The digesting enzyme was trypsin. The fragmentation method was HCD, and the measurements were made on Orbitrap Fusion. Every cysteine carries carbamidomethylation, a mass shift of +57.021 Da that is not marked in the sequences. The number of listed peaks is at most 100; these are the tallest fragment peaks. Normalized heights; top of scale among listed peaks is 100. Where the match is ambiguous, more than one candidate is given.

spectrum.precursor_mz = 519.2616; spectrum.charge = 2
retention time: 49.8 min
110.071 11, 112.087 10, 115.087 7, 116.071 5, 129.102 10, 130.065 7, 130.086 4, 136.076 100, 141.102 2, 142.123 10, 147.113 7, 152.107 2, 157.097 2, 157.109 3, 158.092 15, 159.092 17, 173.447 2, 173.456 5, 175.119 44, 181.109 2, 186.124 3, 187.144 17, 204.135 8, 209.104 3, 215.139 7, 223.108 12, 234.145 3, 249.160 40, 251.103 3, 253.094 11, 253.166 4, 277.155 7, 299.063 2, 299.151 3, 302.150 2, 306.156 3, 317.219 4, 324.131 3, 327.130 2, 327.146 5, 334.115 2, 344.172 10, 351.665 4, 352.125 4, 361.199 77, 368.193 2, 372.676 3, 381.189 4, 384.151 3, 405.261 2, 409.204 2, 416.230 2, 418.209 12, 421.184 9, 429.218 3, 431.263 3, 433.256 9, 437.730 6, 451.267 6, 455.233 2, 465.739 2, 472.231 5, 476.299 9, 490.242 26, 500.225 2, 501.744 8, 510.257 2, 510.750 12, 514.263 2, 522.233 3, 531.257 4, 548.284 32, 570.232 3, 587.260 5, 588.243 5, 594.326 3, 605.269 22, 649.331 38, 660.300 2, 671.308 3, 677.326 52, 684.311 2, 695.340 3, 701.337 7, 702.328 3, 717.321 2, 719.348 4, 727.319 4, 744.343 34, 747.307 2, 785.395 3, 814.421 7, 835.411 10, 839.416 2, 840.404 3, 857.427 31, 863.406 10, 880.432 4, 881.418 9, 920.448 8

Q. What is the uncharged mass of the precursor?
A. Using (m/z − 1.00728) × 2, the mass is 1036.509 Da.

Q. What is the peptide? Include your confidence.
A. YLRDEWR
Match confidence: confident

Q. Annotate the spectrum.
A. 112.09 -> imm R-NH3, 136.08 -> imm Y, 157.11 -> y1-H2O, 158.09 -> y1-NH3, 159.09 -> imm W, 175.12 -> y1, 249.16 -> a2, 277.16 -> b2, 344.17 -> y2-NH3, 361.20 -> y2, 372.68 -> y5-NH3^2+, 381.19 -> y5^2+, 405.26 -> a3, 416.23 -> b3-NH3, 429.22 -> y6-NH3^2+, 433.26 -> b3, 437.73 -> y6^2+, 472.23 -> y3-H2O, 490.24 -> y3, 510.26 -> precursor-H2O^2+, 510.75 -> precursor-NH3^2+, 514.26 -> internal-LRDE, 531.26 -> b4-NH3, 548.28 -> b4, 587.26 -> y4-H2O, 588.24 -> y4-NH3, 605.27 -> y4, 649.33 -> a5, 660.30 -> b5-NH3, 677.33 -> b5, 744.34 -> y5-NH3, 835.41 -> a6, 857.43 -> y6-NH3, 863.41 -> b6

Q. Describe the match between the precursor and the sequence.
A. The theoretical m/z is 519.2618, which gives an error of -0.4 ppm.

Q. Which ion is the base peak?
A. The identity of the m/z 136.076 peak is imm Y: the immonium ion of tyrosine.

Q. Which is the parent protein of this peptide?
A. Autotransporter beta-domain protein (HMPREF0397_1159, D5RD74), residues 2046 to 2052 (shared; other genes: 1).

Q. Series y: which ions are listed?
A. y1, y2, y3, y4, y5 and y6.